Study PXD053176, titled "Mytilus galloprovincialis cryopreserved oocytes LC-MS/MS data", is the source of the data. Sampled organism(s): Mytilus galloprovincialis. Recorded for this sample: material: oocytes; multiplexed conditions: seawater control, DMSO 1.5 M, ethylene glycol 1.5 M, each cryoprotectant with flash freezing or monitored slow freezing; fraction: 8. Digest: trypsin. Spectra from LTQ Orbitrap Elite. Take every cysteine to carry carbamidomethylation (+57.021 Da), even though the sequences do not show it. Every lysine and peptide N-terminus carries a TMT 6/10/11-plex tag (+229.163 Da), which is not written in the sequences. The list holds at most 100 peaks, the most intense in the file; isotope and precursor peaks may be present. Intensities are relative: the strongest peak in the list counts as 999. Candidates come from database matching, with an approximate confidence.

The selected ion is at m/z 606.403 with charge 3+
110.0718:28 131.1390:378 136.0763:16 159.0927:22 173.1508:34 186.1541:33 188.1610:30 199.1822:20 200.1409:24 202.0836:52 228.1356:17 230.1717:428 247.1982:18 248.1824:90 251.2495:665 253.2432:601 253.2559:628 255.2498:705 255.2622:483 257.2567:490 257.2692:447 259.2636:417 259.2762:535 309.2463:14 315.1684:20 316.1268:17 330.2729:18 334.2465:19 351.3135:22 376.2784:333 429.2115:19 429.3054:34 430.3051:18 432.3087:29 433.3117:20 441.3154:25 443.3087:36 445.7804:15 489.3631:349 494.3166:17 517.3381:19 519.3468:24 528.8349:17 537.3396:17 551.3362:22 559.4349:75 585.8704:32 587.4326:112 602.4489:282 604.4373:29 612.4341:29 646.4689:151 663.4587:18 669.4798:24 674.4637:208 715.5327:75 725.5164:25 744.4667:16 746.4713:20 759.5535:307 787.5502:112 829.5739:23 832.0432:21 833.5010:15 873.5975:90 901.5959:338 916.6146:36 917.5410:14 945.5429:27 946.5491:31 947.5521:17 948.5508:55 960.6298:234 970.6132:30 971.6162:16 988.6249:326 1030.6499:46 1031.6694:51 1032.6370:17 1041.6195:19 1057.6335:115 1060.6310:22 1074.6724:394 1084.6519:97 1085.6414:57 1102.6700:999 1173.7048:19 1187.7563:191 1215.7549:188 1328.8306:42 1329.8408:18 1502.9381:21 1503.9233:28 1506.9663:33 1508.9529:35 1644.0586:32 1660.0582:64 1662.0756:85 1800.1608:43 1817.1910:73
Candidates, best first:
#1 KSINSNILLK (99%)
Mods: only the fixed ones
Chemical formula: C74[13C]12H152N17[15N]3O21
Matched intensity: 48%
Order not fixed by the main ion series: none
Identified fragments: 131.1390 = reporter ion | 230.1717 = intact tag | 315.1684 = internal SIN | 316.1268 = internal NSN | 376.2784 = y1+ | 429.2115 = internal INSN | 489.3631 = y2+ | 559.4349 = a1+ | 587.4326 = b1+ | 602.4489 = y3+ | 646.4689 = a2+ | 674.4637 = b2+ | 715.5327 = y4+ | 759.5535 = a3+ | 787.5502 = b3+ | 829.5739 = y5+ | 873.5975 = a4+ | 901.5959 = b4+ | 916.6146 = y6+ | 960.6298 = a5+ | 970.6132 = b5-H2O+ | 971.6162 = b5-H2O+ iso1 | 988.6249 = b5+ | 1030.6499 = y7+ | 1074.6724 = a6+ | 1084.6519 = b6-H2O+ | 1085.6414 = b6-NH3+ | 1102.6700 = b6+ | 1187.7563 = a7+ | 1215.7549 = b7+ | 1328.8306 = b8+ | 1329.8408 = b8+ iso1 | 1817.1910 = prec+